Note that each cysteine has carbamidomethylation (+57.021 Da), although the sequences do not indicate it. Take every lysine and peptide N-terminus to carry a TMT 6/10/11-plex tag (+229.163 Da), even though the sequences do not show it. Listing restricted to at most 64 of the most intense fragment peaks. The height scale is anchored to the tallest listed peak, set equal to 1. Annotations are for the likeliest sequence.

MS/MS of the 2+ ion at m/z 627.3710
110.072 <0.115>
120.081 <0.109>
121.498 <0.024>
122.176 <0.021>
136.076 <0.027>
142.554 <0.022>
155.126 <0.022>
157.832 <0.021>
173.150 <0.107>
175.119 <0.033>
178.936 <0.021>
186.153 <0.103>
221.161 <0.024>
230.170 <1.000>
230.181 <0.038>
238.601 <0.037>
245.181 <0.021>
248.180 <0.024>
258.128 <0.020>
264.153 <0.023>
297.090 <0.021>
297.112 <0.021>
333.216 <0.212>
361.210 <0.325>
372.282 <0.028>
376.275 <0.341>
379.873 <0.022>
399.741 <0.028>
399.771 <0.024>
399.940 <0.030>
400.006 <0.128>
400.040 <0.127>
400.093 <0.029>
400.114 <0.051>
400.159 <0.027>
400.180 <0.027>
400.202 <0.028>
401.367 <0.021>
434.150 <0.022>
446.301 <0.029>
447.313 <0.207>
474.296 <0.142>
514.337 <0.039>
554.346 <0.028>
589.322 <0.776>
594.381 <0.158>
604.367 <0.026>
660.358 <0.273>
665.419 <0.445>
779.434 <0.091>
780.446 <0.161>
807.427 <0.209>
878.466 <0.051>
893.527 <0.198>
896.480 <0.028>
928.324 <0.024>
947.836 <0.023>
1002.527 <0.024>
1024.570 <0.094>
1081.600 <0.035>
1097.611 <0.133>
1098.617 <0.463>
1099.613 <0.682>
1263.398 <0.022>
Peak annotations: y1 +K (376.275) | y2 +A (447.313) | y3 +F (594.381) | y4 +A (665.419) | y4++ (333.216) | y5 +D (780.446) | y6 +L (893.527) | b1 +M (361.210) | b2 +L (474.296) | b3 +D (589.322) | b4 +A (660.358) | b5 +F (807.427) | b6 +A (878.466) | a2 (446.301) | a5 (779.434) | imm. F (120.081) | cleaved tag (230.170)
Best hit: MLDAFAK [very high, 99%]
Modifications: only the fixed ones | Molecular formula: C52[13C]8H98N10[15N]2O14S | Calculated mass: 1252.7255 Da | Error: +1.5 ppm | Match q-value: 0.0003 | Observed mass: 1252.727 Da | Residues the ladder does not order: none

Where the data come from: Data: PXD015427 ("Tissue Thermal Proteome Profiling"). Taxon: Rattus norvegicus. Thermal proteome profiling is applied to tissues from animals dosed with the histone deacetylase inhibitor panobinostat, and to whole blood, to map proteome-wide thermal stability and organ-specific target and off-target engagement. Samples heated across a temperature range are multiplexed with TMT10 labels, so each run holds several temperature points. Enzyme used for proteolysis: trypsin. Which instrument and fragmentation? Q Exactive and HCD.